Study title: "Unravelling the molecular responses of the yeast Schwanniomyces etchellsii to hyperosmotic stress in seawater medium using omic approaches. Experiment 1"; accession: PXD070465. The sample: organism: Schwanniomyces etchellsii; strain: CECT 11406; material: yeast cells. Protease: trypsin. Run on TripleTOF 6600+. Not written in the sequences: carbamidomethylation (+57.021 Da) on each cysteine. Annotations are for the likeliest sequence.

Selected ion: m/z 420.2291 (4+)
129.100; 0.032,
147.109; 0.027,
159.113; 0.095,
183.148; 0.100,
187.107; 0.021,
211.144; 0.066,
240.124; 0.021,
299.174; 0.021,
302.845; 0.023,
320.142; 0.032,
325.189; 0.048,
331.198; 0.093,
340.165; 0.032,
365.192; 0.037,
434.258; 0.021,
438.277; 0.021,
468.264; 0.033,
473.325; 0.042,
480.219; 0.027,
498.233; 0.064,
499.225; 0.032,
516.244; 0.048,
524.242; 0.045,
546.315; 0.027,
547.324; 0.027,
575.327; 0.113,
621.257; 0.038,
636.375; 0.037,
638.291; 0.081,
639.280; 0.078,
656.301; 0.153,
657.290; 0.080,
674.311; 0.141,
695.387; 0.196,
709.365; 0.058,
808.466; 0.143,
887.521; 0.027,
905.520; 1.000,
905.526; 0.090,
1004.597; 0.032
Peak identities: y3 +PSK at 331.198, y4 +H at 468.264, y6 +NI at 695.387, y7 +L at 808.466, y8 +P at 905.520, y9 +V at 1004.597, y10++ +S at 546.315, b5 at 516.244, b7 +AS at 674.311, y8-H2O at 887.521, b5-H2O at 498.233, b7-H2O at 656.301, b7-NH3 at 657.290, internal SV-CO at 159.113, internal PL-CO at 183.148, internal SV at 187.107, internal PL at 211.144, internal PLN at 325.189, internal NIH at 365.192, internal PLNIH at 575.327
Matches:
#1 EKSNGASVPLNIHPSK | 0.75
#2 EKSNGASVPINIHPSK | 0.20
Mass alone cannot separate the I and L versions.